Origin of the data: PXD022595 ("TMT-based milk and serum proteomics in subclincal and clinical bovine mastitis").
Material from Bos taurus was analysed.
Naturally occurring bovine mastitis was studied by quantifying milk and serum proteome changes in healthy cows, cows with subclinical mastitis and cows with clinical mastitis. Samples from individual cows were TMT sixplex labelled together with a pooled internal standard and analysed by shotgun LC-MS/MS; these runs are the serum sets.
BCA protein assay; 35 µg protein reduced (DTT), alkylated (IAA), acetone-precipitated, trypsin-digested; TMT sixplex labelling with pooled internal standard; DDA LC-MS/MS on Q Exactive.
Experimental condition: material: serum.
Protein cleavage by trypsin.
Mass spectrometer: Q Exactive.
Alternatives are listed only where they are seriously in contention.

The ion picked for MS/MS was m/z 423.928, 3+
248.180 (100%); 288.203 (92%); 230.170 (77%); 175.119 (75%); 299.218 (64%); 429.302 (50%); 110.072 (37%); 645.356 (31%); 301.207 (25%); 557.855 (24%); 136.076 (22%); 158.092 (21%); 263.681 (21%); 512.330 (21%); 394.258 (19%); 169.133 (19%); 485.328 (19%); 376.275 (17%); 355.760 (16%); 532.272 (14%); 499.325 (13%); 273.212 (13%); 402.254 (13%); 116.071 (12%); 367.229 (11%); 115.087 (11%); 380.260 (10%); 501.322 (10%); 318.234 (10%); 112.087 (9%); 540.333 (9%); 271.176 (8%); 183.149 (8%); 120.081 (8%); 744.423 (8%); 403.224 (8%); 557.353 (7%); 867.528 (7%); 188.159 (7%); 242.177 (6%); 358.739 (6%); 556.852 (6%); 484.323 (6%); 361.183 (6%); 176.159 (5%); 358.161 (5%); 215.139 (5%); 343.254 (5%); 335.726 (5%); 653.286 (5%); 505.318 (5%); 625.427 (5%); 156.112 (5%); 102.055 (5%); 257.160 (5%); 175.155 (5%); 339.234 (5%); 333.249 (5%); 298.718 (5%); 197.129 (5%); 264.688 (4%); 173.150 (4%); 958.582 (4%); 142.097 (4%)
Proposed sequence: AK[TMT6plex]PVLEDLR (99%)
Explained intensity: 39%; Cleavages seen: 6 of 8; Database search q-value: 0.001; Observed mass: 1268.762 Da; Stretches of unproven order: A1-K2, E6-D7
Fragment assignments: immonium E 102.055, immonium R-17 112.087, y1-17 158.092, y1 175.119, cleaved tag 230.170, b3^2 263.681, y2-17 271.176, y2 288.203, int(LED) 358.161, b2 429.302, y4 532.272, b4 625.427, y5 645.356, y6 744.423